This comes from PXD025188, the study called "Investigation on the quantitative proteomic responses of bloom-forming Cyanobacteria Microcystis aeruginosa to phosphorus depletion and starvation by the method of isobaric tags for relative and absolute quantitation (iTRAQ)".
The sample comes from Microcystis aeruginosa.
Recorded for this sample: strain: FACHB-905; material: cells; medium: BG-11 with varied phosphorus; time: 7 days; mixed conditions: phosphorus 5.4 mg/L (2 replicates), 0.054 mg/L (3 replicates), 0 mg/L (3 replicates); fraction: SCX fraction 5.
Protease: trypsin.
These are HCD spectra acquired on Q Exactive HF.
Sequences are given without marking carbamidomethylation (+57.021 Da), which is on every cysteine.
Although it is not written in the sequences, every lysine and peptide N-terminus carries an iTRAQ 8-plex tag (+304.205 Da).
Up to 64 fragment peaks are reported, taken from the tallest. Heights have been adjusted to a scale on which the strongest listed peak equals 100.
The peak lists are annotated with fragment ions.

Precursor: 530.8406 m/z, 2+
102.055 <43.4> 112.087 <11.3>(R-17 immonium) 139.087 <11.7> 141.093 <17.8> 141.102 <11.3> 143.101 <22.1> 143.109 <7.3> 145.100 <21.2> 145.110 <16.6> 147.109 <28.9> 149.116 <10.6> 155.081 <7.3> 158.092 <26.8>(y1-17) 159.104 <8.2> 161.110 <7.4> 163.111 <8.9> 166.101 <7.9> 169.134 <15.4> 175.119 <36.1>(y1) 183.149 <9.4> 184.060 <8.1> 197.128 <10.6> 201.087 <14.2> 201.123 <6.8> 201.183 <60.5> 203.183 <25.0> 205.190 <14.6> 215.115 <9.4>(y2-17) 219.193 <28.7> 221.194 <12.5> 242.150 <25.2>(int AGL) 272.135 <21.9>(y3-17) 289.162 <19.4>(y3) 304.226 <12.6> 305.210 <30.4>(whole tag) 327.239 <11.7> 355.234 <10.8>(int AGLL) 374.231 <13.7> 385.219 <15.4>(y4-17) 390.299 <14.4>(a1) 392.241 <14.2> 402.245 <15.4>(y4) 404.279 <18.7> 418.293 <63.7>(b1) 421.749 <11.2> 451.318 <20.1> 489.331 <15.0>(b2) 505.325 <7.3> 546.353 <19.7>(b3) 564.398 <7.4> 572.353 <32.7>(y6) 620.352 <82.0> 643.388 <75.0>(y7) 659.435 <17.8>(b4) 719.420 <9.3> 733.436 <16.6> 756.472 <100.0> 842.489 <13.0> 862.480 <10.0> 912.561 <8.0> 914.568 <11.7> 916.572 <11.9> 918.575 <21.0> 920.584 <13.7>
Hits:
1. IAGLLGGR - almost certain, 99%
Formula: C40[13C]7H85N14[15N]O12; Calculated monoisotopic mass: 1059.6707 Da; Error: -3.8 ppm; Intensity explained: 35%; Bonds covered: 6 of 7; Protein: ATP-dependent zinc metalloprotease FtsH (ftsH, B0JU71); Residues: 490-497; Taxon: Microcystis aeruginosa; Order taken from the database: none